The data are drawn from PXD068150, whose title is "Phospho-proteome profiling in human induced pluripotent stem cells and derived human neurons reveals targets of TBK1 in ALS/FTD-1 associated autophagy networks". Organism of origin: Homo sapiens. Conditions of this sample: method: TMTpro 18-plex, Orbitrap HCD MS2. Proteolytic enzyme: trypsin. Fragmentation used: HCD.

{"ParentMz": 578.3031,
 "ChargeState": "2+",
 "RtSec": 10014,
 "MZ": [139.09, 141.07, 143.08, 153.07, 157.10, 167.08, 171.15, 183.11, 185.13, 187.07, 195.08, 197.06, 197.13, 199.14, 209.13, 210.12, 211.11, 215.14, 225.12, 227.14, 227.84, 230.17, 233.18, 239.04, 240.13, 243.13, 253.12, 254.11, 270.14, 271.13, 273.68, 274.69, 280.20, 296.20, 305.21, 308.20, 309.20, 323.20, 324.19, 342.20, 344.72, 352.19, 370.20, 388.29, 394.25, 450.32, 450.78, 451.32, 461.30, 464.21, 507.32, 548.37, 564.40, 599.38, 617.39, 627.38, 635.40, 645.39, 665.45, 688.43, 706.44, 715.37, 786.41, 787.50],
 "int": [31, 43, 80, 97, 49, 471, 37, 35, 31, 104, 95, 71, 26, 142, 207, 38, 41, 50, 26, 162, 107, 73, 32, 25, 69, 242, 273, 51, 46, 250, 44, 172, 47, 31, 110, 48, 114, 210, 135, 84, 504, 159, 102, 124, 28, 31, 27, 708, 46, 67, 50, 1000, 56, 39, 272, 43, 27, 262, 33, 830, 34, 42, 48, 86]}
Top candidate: (ac)-VAEVS(ph)PK(tmtpro) (0.80) / (ac)-VEAVS(ph)PK(tmtpro) (0.15)
The order of two neighbouring residues is in doubt.
Ions assigned, taking the likeliest candidate: 451.32: y(1), 548.37: y(2), 715.37: y(3), 617.39: y(3)-H3PO4, 185.13: a(2), 305.21: tag ion